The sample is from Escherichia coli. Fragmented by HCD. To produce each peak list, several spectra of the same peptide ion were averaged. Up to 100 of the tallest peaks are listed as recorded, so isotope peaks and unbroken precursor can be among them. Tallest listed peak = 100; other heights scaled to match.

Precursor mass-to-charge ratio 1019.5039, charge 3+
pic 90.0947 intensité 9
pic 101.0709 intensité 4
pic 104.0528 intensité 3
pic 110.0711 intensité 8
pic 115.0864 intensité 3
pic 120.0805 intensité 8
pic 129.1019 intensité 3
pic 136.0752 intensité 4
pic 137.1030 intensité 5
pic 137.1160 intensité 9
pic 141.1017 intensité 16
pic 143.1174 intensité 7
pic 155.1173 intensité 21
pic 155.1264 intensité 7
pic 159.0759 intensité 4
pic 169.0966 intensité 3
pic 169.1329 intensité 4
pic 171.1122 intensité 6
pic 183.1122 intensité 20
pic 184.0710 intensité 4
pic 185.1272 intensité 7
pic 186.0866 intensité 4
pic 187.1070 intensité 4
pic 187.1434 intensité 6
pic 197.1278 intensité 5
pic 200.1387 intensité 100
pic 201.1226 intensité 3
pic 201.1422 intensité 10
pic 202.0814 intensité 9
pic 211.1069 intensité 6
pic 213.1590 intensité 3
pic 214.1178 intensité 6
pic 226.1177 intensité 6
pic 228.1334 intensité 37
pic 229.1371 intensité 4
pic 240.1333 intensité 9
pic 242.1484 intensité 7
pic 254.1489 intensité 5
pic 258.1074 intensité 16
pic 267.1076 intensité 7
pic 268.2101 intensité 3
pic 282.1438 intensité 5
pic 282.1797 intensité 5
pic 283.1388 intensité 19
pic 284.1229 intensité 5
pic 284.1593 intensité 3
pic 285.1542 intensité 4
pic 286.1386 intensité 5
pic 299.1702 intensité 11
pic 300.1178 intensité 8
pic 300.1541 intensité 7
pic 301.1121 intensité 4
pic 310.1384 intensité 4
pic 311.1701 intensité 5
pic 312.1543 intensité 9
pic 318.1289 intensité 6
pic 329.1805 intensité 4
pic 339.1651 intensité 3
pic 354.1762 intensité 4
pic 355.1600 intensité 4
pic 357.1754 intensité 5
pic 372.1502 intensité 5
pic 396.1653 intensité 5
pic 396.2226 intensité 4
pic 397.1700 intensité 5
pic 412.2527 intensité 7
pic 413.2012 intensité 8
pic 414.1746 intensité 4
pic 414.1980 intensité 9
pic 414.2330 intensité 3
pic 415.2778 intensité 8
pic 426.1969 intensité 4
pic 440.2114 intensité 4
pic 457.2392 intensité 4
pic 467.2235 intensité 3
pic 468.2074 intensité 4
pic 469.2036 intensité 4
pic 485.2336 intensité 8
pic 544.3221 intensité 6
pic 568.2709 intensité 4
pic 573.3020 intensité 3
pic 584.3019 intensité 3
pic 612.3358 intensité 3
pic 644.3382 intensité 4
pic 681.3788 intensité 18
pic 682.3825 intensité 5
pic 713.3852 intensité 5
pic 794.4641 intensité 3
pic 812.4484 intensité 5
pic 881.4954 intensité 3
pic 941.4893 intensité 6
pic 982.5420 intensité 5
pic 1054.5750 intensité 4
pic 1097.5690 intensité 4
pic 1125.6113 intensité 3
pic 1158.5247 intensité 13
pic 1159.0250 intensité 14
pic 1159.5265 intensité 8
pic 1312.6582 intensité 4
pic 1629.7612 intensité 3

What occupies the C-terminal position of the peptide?
Lysine, written K.

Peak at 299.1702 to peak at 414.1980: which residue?
A residue mass of 115.0269, that of aspartate (D), matches the observed gap of 115.0278.

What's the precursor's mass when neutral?
3055.490 Da, i.e. (m/z − 1.00728) × 3.

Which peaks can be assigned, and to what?
101.07 = imm(Q), 104.05 = imm(M), 110.07 = imm(H), 120.08 = imm(F), 137.12 = y1-H2O, 155.13 = y1, 200.14 = a2, 201.14 = a2 13C, 211.11 = b2-NH3, 228.13 = b2, 229.14 = b2 13C, 258.11 = internal ADA, 268.21 = y2, 282.14 = b3-NH3, 285.15 = internal AVN, 286.14 = internal DAV, 299.17 = b3, 300.12 = internal TDT-H2O, 300.15 = internal IAD, 318.13 = internal TDT, 357.18 = internal ADAV, 396.17 = internal HEF-H2O, 397.17 = b4-NH3, 414.17 = internal HEF, 414.20 = b4, 414.23 = internal NSVL, 415.28 = y3, 457.24 = a5, 467.22 = b5-H2O, 468.21 = b5-NH3, 485.23 = b5, 544.32 = y4, 584.30 = b6, 681.38 = y5, 682.38 = y5 13C, 794.46 = y6, 881.50 = y7, 982.54 = y8, 1097.57 = y9, 1312.66 = y11, 1629.76 = y14

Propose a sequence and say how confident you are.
{"NIADAVNSVLTDTIADMSQDTSIHEFIK[Label:13C(6)15N(2)]": "99%"}

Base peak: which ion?
That's a2 at m/z 200.1387, in other words the first 2 residues (NI), charge 1+, minus CO.